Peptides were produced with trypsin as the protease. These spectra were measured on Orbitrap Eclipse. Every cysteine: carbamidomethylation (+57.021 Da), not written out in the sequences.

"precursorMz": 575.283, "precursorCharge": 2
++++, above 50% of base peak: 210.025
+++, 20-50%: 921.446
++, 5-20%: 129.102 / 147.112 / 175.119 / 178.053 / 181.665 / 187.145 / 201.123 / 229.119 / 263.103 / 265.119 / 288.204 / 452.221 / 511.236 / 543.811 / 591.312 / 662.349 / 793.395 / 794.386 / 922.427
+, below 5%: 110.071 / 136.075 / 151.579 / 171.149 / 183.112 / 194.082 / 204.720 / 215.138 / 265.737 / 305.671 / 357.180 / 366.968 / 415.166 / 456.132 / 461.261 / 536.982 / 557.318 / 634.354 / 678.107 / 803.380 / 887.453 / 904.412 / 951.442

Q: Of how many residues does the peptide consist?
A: 10 amino acid residues.

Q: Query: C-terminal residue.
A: Arginine, i.e. R.

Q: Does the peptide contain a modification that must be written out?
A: No reportable modification.

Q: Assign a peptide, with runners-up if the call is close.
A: VEQMASESLR, 0.99

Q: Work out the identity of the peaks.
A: y8 921.446, y7 793.395, y6 662.349, y1 175.119, y5 591.312, a2 201.123, y8-H2O(2+) 452.221, y2 288.204, b2 229.119, b3 357.180, y8-NH3 904.412

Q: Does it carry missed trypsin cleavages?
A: No.

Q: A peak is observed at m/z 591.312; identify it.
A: m/z: 591.312 | Ion: y5 | Description: the last 5 residues (SESLR), charge 1+

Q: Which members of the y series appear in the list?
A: y1, y2, y5, y6, y7 and y8.